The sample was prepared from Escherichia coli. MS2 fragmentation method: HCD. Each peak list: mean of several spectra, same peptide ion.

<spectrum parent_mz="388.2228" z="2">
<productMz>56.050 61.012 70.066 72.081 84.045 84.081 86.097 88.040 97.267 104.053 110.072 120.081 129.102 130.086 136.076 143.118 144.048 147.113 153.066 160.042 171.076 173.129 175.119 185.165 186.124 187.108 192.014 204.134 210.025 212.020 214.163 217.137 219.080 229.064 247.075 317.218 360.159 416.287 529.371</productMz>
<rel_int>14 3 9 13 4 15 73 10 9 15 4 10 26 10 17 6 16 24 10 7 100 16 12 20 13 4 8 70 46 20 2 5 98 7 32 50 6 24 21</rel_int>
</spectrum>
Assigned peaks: 147.113 -> y1, 204.134 -> y2, 317.218 -> y3, 416.287 -> y4, 529.371 -> y5, 247.075 -> b2, 360.159 -> b3, 129.102 -> y1-18, 130.086 -> y1-17, 186.124 -> y2-18, 187.108 -> y2-17, 229.064 -> b2-18, 88.040 -> a1, 219.080 -> a2, 72.081 -> immonium V, 84.081 -> immonium K-17, 86.097 -> immonium L/I, 104.053 -> immonium M
Leading candidate: DMLVIGK
Chance of being right: 0.99
Alternative assignments: none in contention
PTMs: none
Molecular formula: C34H62N8O10S
Calculated mass: 774.4310 Da
Bond coverage: 5 of 6
Protein match: Probable D,D-dipeptide-binding periplasmic protein DdpA (ddpA, P76128)
Location: 30-36
Species: Escherichia coli